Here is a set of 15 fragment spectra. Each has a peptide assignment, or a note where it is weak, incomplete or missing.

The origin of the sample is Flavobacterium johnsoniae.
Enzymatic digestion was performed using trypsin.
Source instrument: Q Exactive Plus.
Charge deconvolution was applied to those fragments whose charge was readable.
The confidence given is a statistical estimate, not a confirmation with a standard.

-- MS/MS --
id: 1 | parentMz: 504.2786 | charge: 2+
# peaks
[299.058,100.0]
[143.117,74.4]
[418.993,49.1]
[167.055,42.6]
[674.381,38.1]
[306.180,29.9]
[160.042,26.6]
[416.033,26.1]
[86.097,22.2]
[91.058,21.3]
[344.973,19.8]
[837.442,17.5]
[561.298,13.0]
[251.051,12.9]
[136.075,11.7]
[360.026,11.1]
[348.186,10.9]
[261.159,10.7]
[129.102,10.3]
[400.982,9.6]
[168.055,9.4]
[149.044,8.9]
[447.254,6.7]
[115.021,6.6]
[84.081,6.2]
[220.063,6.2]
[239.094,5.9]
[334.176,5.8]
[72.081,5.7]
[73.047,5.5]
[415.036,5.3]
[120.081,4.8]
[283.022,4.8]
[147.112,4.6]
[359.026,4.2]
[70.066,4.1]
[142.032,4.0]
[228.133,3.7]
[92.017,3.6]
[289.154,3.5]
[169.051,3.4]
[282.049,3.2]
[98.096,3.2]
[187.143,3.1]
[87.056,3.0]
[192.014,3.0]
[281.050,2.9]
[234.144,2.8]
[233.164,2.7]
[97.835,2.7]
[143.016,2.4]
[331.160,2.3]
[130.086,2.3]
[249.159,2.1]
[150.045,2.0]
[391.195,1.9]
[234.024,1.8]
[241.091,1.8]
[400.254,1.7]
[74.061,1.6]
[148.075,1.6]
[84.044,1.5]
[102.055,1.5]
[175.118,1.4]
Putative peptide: [Carbamidomethyl]-LYLNVNSK
Reliability: 0.85
Close rivals: other, probability 0.15
Mods: carbamidomethylation on the N-terminus
Molecular formula: C45H74N12O14
Cleavages seen: 7 of 7
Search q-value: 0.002
Labelled peaks: {"immonium V": 72.081, "immonium K-NH3": 84.081, "immonium L/I": 86.097, "immonium N": 87.056, "y1-H2O+": 129.102, "y1-NH3+": 130.086, "immonium Y": 136.075, "a1+": 143.117, "y1+": 147.112, "y2+": 234.144, "a2+": 306.180, "y3-NH3+": 331.160, "b2+": 334.176, "y3+": 348.186, "int YLN": 391.195, "b3+": 447.254, "b4+": 561.298, "y6+": 674.381, "y7+": 837.442}

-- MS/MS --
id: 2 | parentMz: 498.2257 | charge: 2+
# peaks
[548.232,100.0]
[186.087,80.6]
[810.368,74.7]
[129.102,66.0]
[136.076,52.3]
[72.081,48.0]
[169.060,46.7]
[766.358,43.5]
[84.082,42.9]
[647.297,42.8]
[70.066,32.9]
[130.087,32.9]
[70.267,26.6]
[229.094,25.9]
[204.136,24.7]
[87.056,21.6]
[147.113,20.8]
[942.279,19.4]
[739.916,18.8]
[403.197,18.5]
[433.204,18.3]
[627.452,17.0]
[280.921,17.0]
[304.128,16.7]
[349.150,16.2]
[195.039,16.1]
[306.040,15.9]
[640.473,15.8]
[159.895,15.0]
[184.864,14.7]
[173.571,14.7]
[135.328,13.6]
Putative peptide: ANYVDNN[Deamidated]GK
Reliability: 0.90
Close rivals: ANYVDN[Deamidated]NGK, probability 0.10
These differ only in where the modification sits.
Mods: deamidation on N7
Molecular formula: C41H62N12O17
Cleavages seen: 6 of 8
Labelled peaks for the leading candidate: {"immonium V": 72.081, "immonium K-NH3": 84.082, "immonium N": 87.056, "y1-H2O+": 129.102, "y1-NH3+": 130.087, "immonium Y": 136.076, "y1+": 147.113, "b2-NH3+": 169.060, "b2+": 186.087, "y2+": 204.136, "b3+": 349.150, "y4+": 433.204, "y5+": 548.232, "y6+": 647.297, "y7+": 810.368}

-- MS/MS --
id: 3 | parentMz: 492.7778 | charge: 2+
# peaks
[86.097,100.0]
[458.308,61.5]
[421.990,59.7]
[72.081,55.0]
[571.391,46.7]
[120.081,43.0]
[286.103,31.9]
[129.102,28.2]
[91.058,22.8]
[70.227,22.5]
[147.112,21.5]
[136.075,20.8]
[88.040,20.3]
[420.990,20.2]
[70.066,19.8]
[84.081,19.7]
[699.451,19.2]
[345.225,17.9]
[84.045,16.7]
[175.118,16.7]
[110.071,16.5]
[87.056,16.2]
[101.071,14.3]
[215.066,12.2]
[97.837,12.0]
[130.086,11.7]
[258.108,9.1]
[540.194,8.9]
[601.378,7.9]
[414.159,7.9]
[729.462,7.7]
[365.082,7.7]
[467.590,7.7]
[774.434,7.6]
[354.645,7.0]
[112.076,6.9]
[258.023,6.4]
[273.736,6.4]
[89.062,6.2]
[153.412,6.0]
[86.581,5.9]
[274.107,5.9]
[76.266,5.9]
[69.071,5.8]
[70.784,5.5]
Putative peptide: [Formyl]-ADAQIIVAR
Reliability: 0.85
Close rivals: other, probability 0.15
Mods: formylation on the N-terminus
Molecular formula: C42H73N13O14
Cleavages seen: 6 of 8
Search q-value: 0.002
Labelled peaks: {"immonium V": 72.081, "immonium Q-NH3": 84.045, "immonium L/I": 86.097, "immonium D": 88.040, "immonium Q": 101.071, "y1+": 175.118, "b2+": 215.066, "a3+": 258.108, "b3+": 286.103, "y3+": 345.225, "b4+": 414.159, "y4+": 458.308, "y5+": 571.391, "y6+": 699.451}

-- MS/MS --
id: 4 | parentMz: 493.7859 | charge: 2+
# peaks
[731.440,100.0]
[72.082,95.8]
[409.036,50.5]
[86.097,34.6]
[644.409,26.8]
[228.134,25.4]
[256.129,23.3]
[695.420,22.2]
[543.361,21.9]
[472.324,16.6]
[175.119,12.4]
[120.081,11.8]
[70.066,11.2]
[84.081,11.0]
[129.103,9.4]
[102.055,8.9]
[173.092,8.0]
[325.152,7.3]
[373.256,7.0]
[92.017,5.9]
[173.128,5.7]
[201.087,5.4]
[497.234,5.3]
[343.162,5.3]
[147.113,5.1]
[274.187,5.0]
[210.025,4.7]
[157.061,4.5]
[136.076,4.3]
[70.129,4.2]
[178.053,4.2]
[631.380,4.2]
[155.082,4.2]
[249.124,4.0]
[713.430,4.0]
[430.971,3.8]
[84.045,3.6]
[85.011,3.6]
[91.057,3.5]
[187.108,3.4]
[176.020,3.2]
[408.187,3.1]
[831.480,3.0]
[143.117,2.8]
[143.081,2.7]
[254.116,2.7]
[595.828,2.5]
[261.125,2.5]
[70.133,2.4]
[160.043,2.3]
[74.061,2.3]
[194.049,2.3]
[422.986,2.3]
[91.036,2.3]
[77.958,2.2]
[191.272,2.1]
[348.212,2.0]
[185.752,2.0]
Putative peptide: [Formyl]-GAVSTAVVVR
Reliability: 0.85
Close rivals: other, probability 0.15
Mods: formylation on the N-terminus
Molecular formula: C42H75N13O14
Cleavages seen: 8 of 9
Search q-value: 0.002
Species: Flavobacterium johnsoniae
Labelled peaks: {"immonium V": 72.082, "immonium T": 74.061, "int TA-H2O": 155.082, "b2+": 157.061, "int TA": 173.092, "y1+": 175.119, "int VS": 187.108, "a3+": 228.134, "b3+": 256.129, "y2+": 274.187, "b4-H2O+": 325.152, "b4+": 343.162, "y3+": 373.256, "y4+": 472.324, "b6-H2O+": 497.234, "y5+": 543.361, "y6+": 644.409, "y7-H2O+": 713.430, "y7+": 731.440}

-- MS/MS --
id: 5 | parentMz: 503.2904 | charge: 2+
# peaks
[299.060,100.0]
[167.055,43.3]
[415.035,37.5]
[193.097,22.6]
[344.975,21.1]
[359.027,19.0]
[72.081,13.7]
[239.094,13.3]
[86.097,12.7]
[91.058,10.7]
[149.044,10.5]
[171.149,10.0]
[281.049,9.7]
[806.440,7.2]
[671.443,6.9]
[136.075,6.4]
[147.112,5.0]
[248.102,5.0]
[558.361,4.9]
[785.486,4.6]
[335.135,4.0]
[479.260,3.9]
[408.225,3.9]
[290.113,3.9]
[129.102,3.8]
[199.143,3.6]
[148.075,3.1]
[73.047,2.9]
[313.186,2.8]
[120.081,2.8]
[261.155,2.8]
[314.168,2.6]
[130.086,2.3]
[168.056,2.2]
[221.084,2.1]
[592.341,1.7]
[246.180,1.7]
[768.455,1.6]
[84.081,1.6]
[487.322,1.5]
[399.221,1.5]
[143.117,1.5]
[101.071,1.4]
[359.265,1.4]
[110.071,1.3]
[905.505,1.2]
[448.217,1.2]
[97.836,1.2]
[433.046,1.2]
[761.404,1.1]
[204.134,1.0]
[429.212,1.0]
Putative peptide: [Carbamidomethyl]-YNLAQLVK
Reliability: 0.75
Close rivals: other, probability 0.25
Labelled peaks: {"immonium V": 72.081, "immonium K-NH3": 84.081, "immonium L/I": 86.097, "immonium Q": 101.071, "y1-H2O+": 129.102, "y1-NH3+": 130.086, "immonium Y": 136.075, "y1+": 147.112, "a1+": 193.097, "y2+": 246.180, "int LAQ": 313.186, "b2+": 335.135, "y3+": 359.265, "b3+": 448.217, "y4+": 487.322, "y5+": 558.361, "y6+": 671.443, "y7-NH3+": 768.455, "y7+": 785.486}

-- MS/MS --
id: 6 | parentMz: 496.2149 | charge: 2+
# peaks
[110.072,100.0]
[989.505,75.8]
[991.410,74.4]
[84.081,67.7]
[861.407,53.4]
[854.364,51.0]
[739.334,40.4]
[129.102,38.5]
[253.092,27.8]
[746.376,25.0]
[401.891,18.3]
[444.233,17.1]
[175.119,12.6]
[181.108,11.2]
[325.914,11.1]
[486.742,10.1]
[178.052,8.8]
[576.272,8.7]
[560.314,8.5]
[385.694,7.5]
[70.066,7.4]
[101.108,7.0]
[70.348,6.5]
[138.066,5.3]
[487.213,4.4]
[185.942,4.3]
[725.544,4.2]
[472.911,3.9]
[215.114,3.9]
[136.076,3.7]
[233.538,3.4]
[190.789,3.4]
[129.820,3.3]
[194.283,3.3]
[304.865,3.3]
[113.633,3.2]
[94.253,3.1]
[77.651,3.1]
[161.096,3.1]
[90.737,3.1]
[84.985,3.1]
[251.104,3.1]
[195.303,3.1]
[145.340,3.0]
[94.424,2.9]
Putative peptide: HDYNTE[Carbamidomethyl]R
Reliability: 0.70
Close rivals: other, probability 0.30
Labelled peaks: {"immonium H": 110.072, "immonium Y": 136.076, "y1+": 175.119, "b2+": 253.092, "parent-H2O++": 487.213, "y4+": 576.272, "y5+": 739.334, "y6+": 854.364}

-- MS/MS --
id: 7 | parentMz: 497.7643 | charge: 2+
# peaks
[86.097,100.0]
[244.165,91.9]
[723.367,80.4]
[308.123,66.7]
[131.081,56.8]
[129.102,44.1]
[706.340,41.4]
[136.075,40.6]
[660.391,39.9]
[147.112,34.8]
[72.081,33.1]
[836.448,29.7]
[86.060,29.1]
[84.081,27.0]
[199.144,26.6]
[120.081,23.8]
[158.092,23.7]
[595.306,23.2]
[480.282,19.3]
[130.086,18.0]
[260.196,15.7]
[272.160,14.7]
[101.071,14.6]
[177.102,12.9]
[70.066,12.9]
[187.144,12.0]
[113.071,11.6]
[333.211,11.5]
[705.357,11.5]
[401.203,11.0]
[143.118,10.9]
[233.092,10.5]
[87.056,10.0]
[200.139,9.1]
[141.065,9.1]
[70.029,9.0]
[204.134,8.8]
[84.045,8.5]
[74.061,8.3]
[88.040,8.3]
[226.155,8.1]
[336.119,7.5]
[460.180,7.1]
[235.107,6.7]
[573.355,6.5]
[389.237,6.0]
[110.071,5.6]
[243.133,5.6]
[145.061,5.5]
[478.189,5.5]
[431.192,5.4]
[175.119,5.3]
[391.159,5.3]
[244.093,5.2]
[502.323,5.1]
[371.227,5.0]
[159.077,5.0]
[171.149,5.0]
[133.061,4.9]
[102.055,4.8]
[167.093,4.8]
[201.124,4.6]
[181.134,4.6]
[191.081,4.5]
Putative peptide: [Carbamidomethyl]-TLQDFSVK
Reliability: 0.75
Close rivals: other, probability 0.25
Labelled peaks: {"immonium V": 72.081, "immonium T": 74.061, "immonium Q-NH3": 84.045, "immonium K-NH3": 84.081, "immonium L/I": 86.097, "immonium D": 88.040, "immonium Q": 101.071, "immonium F": 120.081, "y1-H2O+": 129.102, "y1-NH3+": 130.086, "a1+": 131.081, "y1+": 147.112, "b1+": 159.077, "int FS": 235.107, "int QD": 244.093, "a2+": 244.165, "b2+": 272.160, "y3+": 333.211, "int QDF": 391.159, "int QDFS": 478.189, "y4+": 480.282, "y5+": 595.306, "y6-H2O+": 705.357, "y6-NH3+": 706.340, "y6+": 723.367, "y7+": 836.448}

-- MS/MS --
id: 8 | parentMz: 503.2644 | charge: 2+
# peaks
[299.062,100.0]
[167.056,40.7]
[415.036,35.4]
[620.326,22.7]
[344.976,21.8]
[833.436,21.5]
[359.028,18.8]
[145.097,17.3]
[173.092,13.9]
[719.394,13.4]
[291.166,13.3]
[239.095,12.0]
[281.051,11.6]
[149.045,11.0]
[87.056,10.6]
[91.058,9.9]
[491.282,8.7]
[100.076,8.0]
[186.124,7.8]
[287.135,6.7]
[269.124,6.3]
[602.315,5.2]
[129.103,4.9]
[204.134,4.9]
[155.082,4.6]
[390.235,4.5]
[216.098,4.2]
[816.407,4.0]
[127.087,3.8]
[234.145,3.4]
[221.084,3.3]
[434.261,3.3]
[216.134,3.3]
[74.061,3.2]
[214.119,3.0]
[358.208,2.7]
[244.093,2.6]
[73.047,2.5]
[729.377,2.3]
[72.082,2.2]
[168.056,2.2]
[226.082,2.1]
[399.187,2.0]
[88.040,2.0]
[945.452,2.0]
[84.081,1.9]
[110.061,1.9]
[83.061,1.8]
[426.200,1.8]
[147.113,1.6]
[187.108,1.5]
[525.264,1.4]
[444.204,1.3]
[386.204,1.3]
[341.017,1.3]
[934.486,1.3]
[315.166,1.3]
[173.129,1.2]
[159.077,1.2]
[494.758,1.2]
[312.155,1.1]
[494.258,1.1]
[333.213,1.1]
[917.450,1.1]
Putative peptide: ATNVETVSK[Carbamidomethyl]
Reliability: 0.35
Close rivals: ATNVE[Carbamidomethyl]TVSK, probability 0.30; other, probability 0.35
These differ only in where the modification sits.
Labelled peaks for the leading candidate: {"immonium V": 72.082, "immonium T": 74.061, "immonium N": 87.056, "a2+": 145.097, "b2-H2O+": 155.082, "b2+": 173.092, "y1-H2O+": 186.124, "y1-NH3+": 187.108, "y1+": 204.134, "b3-H2O+": 269.124, "b3+": 287.135, "y2+": 291.166, "int TNV": 315.166, "a4+": 358.208, "b4+": 386.204, "y3+": 390.235, "y4+": 491.282, "parent-H2O++": 494.258, "parent-H2O++ isotope": 494.758, "y5-H2O+": 602.315, "y5+": 620.326, "y6+": 719.394, "y7-NH3+": 816.407, "y7+": 833.436, "y8-NH3+": 917.450, "y8+": 934.486}

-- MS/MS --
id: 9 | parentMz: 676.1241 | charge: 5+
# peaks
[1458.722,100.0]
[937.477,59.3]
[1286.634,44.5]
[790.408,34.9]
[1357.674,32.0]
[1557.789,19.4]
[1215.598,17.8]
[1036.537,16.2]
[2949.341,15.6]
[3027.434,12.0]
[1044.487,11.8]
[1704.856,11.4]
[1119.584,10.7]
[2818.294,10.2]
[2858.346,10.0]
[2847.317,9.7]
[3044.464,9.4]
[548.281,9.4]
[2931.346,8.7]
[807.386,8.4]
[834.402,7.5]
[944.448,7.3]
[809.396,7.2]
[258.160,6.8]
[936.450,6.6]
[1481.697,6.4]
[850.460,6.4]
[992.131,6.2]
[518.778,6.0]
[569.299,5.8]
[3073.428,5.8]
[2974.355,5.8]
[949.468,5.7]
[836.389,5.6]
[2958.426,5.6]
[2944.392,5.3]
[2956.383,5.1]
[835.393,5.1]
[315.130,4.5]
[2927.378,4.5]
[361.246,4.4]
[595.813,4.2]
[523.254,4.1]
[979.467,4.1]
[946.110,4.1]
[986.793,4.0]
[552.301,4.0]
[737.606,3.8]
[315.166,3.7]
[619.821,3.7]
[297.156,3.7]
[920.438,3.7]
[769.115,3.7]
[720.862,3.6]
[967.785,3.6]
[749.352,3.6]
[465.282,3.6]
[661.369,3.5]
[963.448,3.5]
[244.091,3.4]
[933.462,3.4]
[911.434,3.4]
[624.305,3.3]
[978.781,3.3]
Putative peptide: GVFAATFEAPKGFYMFSDGTESSNIYLKPDS
Reliability: 0.30
Close rivals: other, probability 0.70
Labelled peaks: {"y9++": 518.778, "b15++": 809.396, "y9+": 1036.537, "b11+": 1119.584, "b26+": 2818.294, "b27+": 2931.346, "y28+": 3073.428}

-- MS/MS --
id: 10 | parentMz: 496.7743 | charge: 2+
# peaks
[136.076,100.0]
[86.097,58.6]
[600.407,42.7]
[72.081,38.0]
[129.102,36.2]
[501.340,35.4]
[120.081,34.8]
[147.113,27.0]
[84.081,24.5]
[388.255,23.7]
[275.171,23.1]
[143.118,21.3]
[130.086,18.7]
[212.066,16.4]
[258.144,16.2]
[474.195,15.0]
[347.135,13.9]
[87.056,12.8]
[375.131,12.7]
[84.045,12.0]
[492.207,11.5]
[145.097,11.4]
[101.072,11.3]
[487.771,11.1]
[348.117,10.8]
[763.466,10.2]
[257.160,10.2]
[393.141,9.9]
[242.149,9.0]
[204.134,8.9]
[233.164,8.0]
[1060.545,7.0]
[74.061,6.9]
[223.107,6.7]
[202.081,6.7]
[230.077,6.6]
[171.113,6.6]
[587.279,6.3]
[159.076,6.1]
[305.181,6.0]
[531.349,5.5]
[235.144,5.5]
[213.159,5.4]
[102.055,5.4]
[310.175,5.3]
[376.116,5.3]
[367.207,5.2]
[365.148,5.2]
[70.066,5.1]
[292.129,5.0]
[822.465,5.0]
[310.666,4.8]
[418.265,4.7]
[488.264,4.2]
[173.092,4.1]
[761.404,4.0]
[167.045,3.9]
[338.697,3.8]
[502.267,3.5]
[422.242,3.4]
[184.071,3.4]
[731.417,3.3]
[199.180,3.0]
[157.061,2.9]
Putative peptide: [Formyl]-NSYVIIQK
Reliability: 0.60
Close rivals: NS[Formyl]YVIIQK, probability 0.30
These differ only in where the modification sits.
Species: Flavobacterium johnsoniae
Labelled peaks for the leading candidate: {"immonium V": 72.081, "immonium Q-NH3": 84.045, "immonium K-NH3": 84.081, "immonium L/I": 86.097, "immonium N": 87.056, "immonium Q": 101.072, "y1-H2O+": 129.102, "y1-NH3+": 130.086, "immonium Y": 136.076, "y1+": 147.113, "a2+": 202.081, "b2-H2O+": 212.066, "int VI": 213.159, "b2+": 230.077, "int IQ": 242.149, "y2-H2O+": 257.160, "y2-NH3+": 258.144, "y2+": 275.171, "a3+": 365.148, "b3-H2O+": 375.131, "b3-NH3+": 376.116, "y3+": 388.255, "b3+": 393.141, "b4-H2O+": 474.195, "parent-H2O++": 487.771, "parent-NH3++": 488.264, "b4+": 492.207, "y4+": 501.340, "b5-H2O+": 587.279, "y5+": 600.407, "y6+": 763.466}

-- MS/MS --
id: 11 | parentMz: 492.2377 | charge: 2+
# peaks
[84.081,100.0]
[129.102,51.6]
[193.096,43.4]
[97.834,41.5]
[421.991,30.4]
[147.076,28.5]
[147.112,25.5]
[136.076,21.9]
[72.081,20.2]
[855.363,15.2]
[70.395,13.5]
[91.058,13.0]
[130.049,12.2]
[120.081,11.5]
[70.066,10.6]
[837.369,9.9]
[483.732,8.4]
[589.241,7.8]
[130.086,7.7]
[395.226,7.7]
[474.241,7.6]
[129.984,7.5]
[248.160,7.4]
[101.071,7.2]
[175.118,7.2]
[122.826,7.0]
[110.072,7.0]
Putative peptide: KS[Formyl]ETDFTK
Reliability: 0.70
Close rivals: KSET[Formyl]DFTK, probability 0.15; other, probability 0.15
These differ only in where the modification sits.
Labelled peaks for the leading candidate: {"immonium K-NH3": 84.081, "immonium F": 120.081, "y1-H2O+": 129.102, "y1-NH3+": 130.086, "y1+": 147.112, "y2+": 248.160, "y3+": 395.226, "parent-NH3++": 483.732, "b5+": 589.241, "b7+": 837.369, "y7+": 855.363}

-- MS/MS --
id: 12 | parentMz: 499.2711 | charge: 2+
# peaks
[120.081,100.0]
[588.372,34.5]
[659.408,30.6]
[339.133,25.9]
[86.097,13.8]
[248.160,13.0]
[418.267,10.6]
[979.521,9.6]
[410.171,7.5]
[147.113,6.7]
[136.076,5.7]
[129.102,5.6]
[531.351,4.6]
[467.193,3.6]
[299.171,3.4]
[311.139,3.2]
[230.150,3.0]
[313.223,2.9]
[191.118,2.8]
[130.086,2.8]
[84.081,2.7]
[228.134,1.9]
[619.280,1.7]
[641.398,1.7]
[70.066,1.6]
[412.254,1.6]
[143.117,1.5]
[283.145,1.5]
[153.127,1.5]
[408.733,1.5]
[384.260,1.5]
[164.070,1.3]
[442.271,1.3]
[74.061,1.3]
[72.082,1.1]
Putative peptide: [Formyl]-YFAGIGITK
Reliability: 0.75
Close rivals: other, probability 0.25
Labelled peaks: {"immonium T": 74.061, "immonium K-NH3": 84.081, "immonium L/I": 86.097, "immonium F": 120.081, "y1-H2O+": 129.102, "y1-NH3+": 130.086, "immonium Y": 136.076, "y1+": 147.113, "a1+": 164.070, "int GIG": 228.134, "y2-H2O+": 230.150, "y2+": 248.160, "int AGIG": 299.171, "a2+": 311.139, "b2+": 339.133, "b3+": 410.171, "y4+": 418.267, "b4+": 467.193, "y5+": 531.351, "y6+": 588.372, "y7-H2O+": 641.398, "y7+": 659.408}

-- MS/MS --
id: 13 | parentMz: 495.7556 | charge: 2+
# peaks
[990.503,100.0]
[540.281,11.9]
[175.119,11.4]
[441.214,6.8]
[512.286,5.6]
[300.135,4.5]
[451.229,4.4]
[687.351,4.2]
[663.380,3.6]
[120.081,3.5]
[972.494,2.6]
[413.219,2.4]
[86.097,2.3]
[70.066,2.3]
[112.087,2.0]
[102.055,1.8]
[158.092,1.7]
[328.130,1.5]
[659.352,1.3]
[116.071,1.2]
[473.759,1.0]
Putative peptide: GK[Dimethyl]YYFER
Reliability: 0.85
Close rivals: other, probability 0.15
Mods: dimethylation on K2
Molecular formula: C48H67N11O12
Cleavages seen: 3 of 6
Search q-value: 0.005
Species: Flavobacterium johnsoniae
Labelled peaks: {"immonium E": 102.055, "immonium R-NH3": 112.087, "immonium F": 120.081, "y1-NH3+": 158.092, "y1+": 175.119, "y3+": 451.229, "a4+": 512.286, "b4+": 540.281, "a5+": 659.352, "b5+": 687.351, "parent+": 990.503}

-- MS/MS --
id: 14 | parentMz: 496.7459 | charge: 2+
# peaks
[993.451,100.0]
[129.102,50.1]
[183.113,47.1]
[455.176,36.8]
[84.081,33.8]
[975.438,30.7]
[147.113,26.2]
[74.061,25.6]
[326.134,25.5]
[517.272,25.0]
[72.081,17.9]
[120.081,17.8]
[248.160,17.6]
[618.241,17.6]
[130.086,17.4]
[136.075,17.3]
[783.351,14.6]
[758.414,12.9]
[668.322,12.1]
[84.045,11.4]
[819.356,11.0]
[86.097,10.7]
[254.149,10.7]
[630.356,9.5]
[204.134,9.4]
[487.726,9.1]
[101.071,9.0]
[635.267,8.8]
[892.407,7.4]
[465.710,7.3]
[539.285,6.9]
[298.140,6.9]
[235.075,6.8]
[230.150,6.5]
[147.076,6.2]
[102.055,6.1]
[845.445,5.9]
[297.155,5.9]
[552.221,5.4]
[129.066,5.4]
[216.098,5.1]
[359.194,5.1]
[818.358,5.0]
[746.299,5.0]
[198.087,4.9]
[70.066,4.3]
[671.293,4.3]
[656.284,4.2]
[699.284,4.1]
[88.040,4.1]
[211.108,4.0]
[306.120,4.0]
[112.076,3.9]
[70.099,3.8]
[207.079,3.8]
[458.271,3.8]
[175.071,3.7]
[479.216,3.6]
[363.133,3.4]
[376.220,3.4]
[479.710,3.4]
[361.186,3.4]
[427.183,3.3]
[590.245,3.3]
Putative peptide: M[Oxidation]SGAIGVE[Carbamidomethyl]R
Reliability: 0.40
Close rivals: other, probability 0.60
Labelled peaks: {"immonium V": 72.081, "immonium L/I": 86.097, "a2+": 207.079, "b2+": 235.075, "y2+": 361.186, "b4+": 363.133, "y4+": 517.272, "y5+": 630.356, "y7+": 758.414, "y8+": 845.445}

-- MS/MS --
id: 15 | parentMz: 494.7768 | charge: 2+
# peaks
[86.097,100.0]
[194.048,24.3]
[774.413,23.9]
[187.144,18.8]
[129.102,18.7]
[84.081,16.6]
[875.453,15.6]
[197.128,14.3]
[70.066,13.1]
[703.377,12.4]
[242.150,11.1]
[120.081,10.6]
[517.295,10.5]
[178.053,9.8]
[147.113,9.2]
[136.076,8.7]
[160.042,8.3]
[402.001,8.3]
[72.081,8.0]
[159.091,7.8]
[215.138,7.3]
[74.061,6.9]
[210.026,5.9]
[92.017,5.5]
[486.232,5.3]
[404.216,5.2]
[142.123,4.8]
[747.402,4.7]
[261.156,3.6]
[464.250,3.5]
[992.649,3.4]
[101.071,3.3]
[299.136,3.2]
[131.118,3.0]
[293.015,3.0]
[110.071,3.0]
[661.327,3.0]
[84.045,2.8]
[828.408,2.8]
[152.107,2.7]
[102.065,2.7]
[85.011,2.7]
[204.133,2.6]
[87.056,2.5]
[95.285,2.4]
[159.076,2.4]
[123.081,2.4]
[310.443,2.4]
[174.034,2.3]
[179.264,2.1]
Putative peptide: LTAWLE[Carbamidomethyl]AK
Reliability: 0.75
Close rivals: other, probability 0.25
Labelled peaks: {"immonium T": 74.061, "immonium K-NH3": 84.081, "immonium L/I": 86.097, "y1-H2O+": 129.102, "y1+": 147.113, "immonium W": 159.091, "a2+": 187.144, "b2-H2O+": 197.128, "b2+": 215.138, "y3+": 404.216, "int WLE[Carbamidomethyl]": 486.232, "y4+": 517.295, "y5+": 703.377, "y6+": 774.413, "y7+": 875.453}